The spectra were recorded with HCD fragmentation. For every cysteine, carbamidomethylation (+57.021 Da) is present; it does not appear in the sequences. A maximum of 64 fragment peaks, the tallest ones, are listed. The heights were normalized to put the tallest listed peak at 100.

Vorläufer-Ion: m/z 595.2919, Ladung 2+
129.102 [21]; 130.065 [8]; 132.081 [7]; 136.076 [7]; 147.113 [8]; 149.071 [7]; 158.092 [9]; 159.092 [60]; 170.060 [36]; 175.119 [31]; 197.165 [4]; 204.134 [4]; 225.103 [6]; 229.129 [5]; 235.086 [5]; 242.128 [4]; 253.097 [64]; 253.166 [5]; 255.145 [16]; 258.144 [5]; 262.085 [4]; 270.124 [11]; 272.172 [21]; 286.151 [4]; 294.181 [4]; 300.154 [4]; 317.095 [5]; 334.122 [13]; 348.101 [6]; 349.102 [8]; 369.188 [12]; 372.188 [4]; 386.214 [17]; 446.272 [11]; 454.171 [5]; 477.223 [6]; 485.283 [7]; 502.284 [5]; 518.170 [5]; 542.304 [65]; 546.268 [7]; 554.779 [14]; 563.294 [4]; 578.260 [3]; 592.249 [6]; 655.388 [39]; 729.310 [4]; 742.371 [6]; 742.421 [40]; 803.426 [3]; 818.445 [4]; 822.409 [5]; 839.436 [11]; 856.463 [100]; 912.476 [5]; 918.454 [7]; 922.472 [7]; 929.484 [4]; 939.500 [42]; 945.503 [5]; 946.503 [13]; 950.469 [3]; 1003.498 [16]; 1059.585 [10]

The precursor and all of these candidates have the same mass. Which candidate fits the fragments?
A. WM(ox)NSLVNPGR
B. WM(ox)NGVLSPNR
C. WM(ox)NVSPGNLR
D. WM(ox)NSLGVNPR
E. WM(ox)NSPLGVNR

Option D: WM(ox)NSLGVNPR. b and y ion matches: 7 for A, 6 for B, 5 for C, 10 for D and 6 for E.

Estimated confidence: 0.99
Fragment assignments: 158.092 is y1-NH3 | 159.092 is Imm-W | 175.119 is y1 | 255.145 is y2-NH3 | 258.144 is internal SLG | 262.085 is internal M(ox)N | 270.124 is b2-CH4SO | 272.172 is y2 | 334.122 is b2 | 369.188 is y3-NH3 | 372.188 is internal NSLG | 386.214 is y3 | 485.283 is y4 | 518.170 is b4-NH3 | 542.304 is y5 | 563.294 is prec-CH4SO 2+ | 655.388 is y6 | 742.421 is y7 | 839.436 is y8-NH3 | 856.463 is y8 | 939.500 is y9-CH4SO | 1003.498 is y9